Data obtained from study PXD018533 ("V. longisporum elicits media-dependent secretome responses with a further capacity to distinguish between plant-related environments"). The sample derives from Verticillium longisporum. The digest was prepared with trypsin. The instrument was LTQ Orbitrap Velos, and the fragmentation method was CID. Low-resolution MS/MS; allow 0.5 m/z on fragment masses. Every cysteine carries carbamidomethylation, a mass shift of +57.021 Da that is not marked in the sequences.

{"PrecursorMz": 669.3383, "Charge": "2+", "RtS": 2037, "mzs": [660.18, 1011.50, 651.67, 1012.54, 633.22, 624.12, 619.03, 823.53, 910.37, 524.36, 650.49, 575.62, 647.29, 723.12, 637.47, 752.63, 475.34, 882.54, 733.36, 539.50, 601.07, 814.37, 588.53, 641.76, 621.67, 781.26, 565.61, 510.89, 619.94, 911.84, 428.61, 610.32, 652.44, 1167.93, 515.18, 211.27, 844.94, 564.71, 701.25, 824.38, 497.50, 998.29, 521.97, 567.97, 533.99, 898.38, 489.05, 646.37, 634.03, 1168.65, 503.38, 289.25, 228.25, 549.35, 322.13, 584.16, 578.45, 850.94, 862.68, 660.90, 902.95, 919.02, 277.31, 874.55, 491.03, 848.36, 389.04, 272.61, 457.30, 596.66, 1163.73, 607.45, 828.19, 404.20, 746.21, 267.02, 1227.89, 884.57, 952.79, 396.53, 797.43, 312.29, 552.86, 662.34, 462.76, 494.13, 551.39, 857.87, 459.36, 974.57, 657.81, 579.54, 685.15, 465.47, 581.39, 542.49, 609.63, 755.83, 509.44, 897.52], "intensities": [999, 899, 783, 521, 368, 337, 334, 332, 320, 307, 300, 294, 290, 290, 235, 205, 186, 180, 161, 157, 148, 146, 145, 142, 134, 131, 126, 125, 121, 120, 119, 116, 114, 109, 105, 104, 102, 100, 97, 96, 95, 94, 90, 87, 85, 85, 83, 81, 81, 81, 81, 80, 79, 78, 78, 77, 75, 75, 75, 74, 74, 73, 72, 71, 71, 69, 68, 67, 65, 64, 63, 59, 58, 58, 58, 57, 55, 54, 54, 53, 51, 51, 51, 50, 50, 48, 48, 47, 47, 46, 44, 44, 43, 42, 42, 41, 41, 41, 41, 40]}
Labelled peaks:
  322.13 y2
  524.36 y4
  637.47 y5
  752.63 y6
  823.53 y7
  910.37 y8
  1011.50 y9
  228.25 b3
  701.25 b8
  814.37 b9
  1163.73 b12
  497.50 b6-H2O or y9-H2O^2
  660.18 precursor-H2O^2
  824.38 y7 M+1
  1012.54 y9 M+1
ID: AVGVTSADLN[Deamidated]SFR
Confidence: 0.95
Modifications: deamidation on N10 | Formula: C57H92N16O21 | Calculated monoisotopic mass: 1336.6623 Da | Bond coverage: 9 of 12 | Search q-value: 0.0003 | Stretches of unproven order: A1-G3, N10-S11